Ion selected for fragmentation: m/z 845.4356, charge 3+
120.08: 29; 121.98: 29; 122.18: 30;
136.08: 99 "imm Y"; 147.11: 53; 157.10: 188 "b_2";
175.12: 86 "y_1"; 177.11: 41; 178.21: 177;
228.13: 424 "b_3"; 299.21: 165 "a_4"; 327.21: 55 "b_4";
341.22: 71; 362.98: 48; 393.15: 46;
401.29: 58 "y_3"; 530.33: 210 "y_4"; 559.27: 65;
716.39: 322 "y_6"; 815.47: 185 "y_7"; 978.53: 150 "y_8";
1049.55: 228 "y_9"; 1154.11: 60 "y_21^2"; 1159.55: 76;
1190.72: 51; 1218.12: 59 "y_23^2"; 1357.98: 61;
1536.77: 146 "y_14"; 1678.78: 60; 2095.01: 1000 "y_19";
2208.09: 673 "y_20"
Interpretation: VGAVLGMVRN[+0.9840]SVGEDAYVADELIR
Certainty: probable
PTMs: deamidation on N10
Formula: C109H180N30O37S
Explained intensity: 83%
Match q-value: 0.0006
From protein: Aminopeptidase W07G4.4 (LOC113506144, A0A7E5WVD4)
Residues: 309-332
Residues whose order the peaks leave open: G6-N10, S11-D15, A19-D20

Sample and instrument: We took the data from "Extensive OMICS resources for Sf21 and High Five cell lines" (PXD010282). The study's record names Spodoptera frugiperda and Trichoplusia ni. Experimental condition: strain: High Five; material: cells; extract: tryptic peptides, high pH reversed-phase prefractionated; method: MaxQuant Andromeda peak list, HCD FTMS. Proteolytic enzyme: trypsin. Charge deconvolution was applied to those fragments whose charge was readable.